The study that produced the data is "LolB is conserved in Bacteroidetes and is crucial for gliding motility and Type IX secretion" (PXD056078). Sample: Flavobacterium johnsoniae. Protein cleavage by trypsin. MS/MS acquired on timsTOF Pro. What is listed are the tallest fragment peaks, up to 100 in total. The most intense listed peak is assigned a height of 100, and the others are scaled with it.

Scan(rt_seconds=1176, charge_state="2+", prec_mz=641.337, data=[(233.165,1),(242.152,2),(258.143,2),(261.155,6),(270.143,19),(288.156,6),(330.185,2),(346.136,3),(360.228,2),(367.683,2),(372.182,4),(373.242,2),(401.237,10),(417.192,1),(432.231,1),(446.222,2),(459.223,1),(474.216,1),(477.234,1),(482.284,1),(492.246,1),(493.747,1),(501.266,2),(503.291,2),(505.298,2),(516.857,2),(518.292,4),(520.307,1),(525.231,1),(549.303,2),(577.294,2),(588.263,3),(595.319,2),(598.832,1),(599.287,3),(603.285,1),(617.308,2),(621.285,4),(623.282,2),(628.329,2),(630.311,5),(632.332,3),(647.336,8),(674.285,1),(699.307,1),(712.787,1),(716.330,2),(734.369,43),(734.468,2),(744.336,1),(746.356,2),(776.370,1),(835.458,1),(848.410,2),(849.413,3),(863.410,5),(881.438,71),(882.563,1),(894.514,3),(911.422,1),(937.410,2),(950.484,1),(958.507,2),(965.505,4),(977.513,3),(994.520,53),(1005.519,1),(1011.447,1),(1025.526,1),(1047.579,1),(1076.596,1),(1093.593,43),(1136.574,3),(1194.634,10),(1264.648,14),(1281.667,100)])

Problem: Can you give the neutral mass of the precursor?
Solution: M = (m/z − 1.00728) × 2 = 1280.659 Da.

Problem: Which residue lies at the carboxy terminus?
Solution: K, that is, lysine.

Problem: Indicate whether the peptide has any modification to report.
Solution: None to report.

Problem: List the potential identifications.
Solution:
* STVLFSEKENK: almost certain, 99%

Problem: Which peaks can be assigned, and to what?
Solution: 258.143 [internal EK], 261.155 [y2], 270.143 [b3-18], 288.156 [b3], 360.228 [internal VLF], 367.683 [y6^2+], 372.182 [y3-18], 373.242 [a4], 401.237 [b4], 474.216 [internal SEKE], 477.234 [internal LFSE], 492.246 [internal FSEK], 501.266 [y4-17], 518.292 [y4], 630.311 [y5-17], 632.332 [parent-18^2+], 647.336 [y5], 734.369 [y6], 881.438 [y7], 994.520 [y8], 1093.593 [y9], 1194.634 [y10], 1281.667 [parent]

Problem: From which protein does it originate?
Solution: 3-deoxy-D-manno-octulosonic acid transferase (Fjoh_1726, A5FJ66), residues 279 to 289.

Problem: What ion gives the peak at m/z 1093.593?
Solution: What appears at m/z 1093.593 is y9, namely the last 9 residues (VLFSEKENK), charge 1+.

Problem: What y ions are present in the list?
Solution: y2, y4, y5, y6, y7, y8, y9 and y10.